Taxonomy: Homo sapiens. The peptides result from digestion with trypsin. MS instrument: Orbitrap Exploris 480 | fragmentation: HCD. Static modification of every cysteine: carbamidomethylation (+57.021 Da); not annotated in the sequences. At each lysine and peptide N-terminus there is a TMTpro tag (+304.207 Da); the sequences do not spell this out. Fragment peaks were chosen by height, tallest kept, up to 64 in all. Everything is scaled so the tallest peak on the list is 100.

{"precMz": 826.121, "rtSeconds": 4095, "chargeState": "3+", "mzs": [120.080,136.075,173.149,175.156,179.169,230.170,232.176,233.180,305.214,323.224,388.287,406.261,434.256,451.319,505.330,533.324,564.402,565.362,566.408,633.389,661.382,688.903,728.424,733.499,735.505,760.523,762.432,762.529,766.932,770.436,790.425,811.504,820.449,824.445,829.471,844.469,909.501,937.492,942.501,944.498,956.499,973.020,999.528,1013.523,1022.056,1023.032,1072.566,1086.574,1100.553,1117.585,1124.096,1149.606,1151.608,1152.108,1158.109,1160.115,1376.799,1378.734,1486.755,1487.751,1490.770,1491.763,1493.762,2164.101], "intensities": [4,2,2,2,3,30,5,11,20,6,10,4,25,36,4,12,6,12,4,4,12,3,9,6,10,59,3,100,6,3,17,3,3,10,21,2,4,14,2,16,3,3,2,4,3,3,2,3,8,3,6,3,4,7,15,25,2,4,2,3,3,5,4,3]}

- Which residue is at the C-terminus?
  Lysine, written K.

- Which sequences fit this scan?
  EVQEFYKDTYNK
Assignment confidence: 0.99
Close rivals: none found

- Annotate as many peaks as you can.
  F immonium 120.080; Y immonium 136.075; intact tag 305.214; a1 406.261; b1 434.256; y1 451.319; a2 505.330; b2 533.324; y2 565.362; a3 633.389; b3 661.382; y6++ 688.903; y3 728.424; a4 762.432; b7++ 766.932; y7++ 770.436; b4 790.425; parent-NH3+++ 820.449; b8++ 824.445; y4 829.471; a5 909.501; b5 937.492; y5 944.498; b10++ 956.499; b11++ 1013.523; y11++ 1022.056; a6 1072.566; b6 1100.553; y6 1376.799

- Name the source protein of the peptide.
  CD9 antigen (CD9, P21926), residues 120 to 131.

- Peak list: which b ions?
  b1, b2, b3, b4, b5, b6, b7, b8, b10 and b11.

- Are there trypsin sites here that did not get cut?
  Cleavage was missed after K7, for a total of 1.